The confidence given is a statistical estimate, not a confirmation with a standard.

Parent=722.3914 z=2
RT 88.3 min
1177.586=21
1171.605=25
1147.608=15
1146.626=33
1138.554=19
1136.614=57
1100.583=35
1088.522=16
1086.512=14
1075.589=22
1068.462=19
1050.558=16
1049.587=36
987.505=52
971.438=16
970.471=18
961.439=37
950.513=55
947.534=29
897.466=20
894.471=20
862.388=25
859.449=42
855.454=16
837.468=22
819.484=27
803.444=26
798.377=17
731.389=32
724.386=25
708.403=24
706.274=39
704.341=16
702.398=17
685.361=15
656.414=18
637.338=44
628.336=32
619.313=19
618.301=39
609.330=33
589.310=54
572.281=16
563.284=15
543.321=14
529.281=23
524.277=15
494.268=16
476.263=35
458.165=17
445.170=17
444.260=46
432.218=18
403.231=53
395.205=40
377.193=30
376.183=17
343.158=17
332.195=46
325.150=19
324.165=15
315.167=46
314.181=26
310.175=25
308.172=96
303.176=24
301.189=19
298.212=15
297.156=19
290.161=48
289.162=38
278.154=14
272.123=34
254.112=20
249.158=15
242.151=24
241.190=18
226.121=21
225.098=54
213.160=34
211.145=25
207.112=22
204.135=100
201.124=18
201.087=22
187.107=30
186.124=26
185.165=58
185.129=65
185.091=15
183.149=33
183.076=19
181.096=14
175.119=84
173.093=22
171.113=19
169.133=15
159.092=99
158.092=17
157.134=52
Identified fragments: y2 +GK (204.135) | y3 +Q (332.195) | y4 +A (403.231) | y5 +W (589.310) | y6 +L (702.398) | y7 +T (803.444) | y8 +F (950.513) | y9 +V (1049.587) | y10 +S (1136.614) | y11++ +H (637.338) | b2 +AV (171.113) | b3 +H (308.172) | b4 +S (395.205) | b5 +V (494.268) | y2-H2O (186.124) | y2-NH3 (187.107) | y3-H2O (314.181) | y3-NH3 (315.167) | y5-NH3 (572.281) | y6-NH3 (685.361) | y11-H2O++ (628.336) | b3-H2O (290.161) | b4-H2O (377.193) | b5-H2O (476.263) | b7-H2O (724.386) | b8-H2O (837.468) | internal VHS (324.165) | immonium W (159.092)
Likeliest peptide: AVHSVFTLWAQGK, probability 0.99
Share of listed intensity explained: 38%; Cleavages seen: 10 of 12; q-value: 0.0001; Organism: Bombyx mori
Probably co-isolated: LAIAQQYLVPTAR, charge 2, m/z 722.42; its peaks: y1 (175.119) | b2 (185.129) | b3 (298.212) | y4 (444.260) | y6 (656.414) | y8 (947.534) | y9 (1075.589) | y10 (1146.626)

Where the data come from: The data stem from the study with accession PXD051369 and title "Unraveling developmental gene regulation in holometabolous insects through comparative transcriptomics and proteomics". The specimen is from Bombyx mori. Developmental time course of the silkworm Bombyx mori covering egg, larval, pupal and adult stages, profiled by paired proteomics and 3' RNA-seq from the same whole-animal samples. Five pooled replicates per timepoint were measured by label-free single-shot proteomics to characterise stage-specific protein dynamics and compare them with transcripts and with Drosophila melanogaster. Sample conditions: material: whole animal; time: egg, freshly laid (white); stage: egg. The peptides result from digestion with trypsin. Fragmentation by HCD; spectra measured on Orbitrap Exploris 480.